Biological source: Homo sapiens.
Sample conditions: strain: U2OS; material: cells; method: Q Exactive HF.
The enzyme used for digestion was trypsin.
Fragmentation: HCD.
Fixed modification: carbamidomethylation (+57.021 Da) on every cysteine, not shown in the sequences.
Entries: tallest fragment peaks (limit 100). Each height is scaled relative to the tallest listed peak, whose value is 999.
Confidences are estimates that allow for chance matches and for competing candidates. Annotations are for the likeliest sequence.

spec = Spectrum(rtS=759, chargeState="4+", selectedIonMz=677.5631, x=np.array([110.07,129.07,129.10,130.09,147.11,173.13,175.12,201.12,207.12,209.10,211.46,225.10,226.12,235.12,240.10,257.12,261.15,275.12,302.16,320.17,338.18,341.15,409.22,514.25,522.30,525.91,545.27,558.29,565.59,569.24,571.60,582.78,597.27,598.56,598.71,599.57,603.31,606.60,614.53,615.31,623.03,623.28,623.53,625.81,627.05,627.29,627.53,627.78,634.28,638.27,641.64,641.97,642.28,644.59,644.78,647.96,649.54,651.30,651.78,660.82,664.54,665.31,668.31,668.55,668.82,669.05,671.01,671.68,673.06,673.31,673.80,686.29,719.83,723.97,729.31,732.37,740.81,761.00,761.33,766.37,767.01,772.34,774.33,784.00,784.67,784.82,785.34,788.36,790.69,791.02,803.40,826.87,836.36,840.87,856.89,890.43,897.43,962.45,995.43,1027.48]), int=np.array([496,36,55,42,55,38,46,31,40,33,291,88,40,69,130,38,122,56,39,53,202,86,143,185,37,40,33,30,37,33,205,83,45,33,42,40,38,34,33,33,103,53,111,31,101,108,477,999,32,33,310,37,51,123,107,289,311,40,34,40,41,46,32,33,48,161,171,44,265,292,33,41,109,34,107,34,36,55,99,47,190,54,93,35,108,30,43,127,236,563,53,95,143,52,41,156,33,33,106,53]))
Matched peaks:
| m/z | ion |
|---|---|
| 147.11 | y1 |
| 261.15 | y3 |
| 603.31 | y6 |
| 302.16 | y6++ |
| 732.37 | y7 |
| 803.40 | y8 |
| 890.43 | y9 |
| 1027.48 | y10 |
| 514.25 | y10++ |
| 582.78 | y11++ |
| 651.30 | y12++ |
| 719.83 | y13++ |
| 788.36 | y14++ |
| 525.91 | y14+++ |
| 856.89 | y15++ |
| 571.60 | y15+++ |
| 647.96 | y18+++ |
| 686.29 | y19+++ |
| 729.31 | y20+++ |
| 767.01 | y21+++ |
| 790.69 | y22+++ |
| 836.36 | y23+++ |
| 627.53 | y23++++ |
| 201.12 | b2 |
| 338.18 | b3 |
| 409.22 | b4 |
| 522.30 | b5 |
| 766.37 | b7 |
| 995.43 | b10 |
| 772.34 | b14++ |
| 840.87 | b15++ |
| 606.60 | b16+++ |
| 129.10 | y1-H2O |
| 130.09 | y1-NH3 |
| 320.17 | b3-H2O |
| 173.13 | a2 |
| 673.06 | precursor-H2O++++ |
| 673.31 | precursor-NH3++++ |
| 209.10 | internal-HA |
| 225.10 | internal-SH |
| 275.12 | internal-HH |
| 110.07 | H immonium |
| 627.78 | y23++++ iso1 |
| 791.02 | y22+++ iso1 |
Candidates:
  LSHALEDGGDHHHHHHSAEGWVGGK (99%)
Modifications: none | Precursor error: +1.8 ppm | Explained intensity: 62% | Backbone bonds with an ion: 18 of 24 | Protein's organism: Homo sapiens